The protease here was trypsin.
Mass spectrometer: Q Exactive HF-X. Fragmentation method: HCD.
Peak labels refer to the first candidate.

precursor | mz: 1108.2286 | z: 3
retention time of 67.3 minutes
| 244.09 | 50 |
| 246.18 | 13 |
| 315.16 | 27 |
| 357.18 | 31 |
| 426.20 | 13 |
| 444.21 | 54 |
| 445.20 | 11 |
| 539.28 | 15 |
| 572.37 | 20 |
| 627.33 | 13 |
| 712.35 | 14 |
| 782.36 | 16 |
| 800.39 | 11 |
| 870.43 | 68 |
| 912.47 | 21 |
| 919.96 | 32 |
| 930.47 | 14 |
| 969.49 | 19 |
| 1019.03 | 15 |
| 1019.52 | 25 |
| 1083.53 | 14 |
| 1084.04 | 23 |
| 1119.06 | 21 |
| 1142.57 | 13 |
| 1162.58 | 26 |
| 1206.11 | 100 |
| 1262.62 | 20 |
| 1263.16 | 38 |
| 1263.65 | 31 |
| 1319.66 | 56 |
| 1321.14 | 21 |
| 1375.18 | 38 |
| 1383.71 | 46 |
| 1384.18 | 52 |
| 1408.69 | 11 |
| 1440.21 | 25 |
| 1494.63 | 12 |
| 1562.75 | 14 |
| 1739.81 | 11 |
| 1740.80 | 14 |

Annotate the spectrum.
246.18 y2; 572.37 y5; 930.47 y8; 1142.57 y10; 1739.81 y15; 870.43 y15 2+; 919.96 y16 2+; 969.49 y17 2+; 1019.03 y18 2+; 1083.53 y19 2+; 1119.06 y20 2+; 1162.58 y21 2+; 1206.11 y22 2+; 1262.62 y23 2+; 1319.66 y24 2+; 1383.71 y25 2+; 315.16 b3; 444.21 b4; 912.47 b8; 1440.21 b26 2+; 1375.18 y25-NH3 2+; 426.20 b4-H2O; 539.28 b5-H2O; 782.36 b7-NH3; 244.09 int(NE); 357.18 int(NEL); 1019.52 y18 2+ iso1; 1084.04 y19 2+ iso1; 1740.80 y15 iso1

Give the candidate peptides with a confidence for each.
TVNELQNLSSAEVVVPRDQTPDENDQVVVK, probability 99%

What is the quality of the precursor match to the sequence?
The computed m/z is 1108.2302; the error is therefore -1.5 ppm.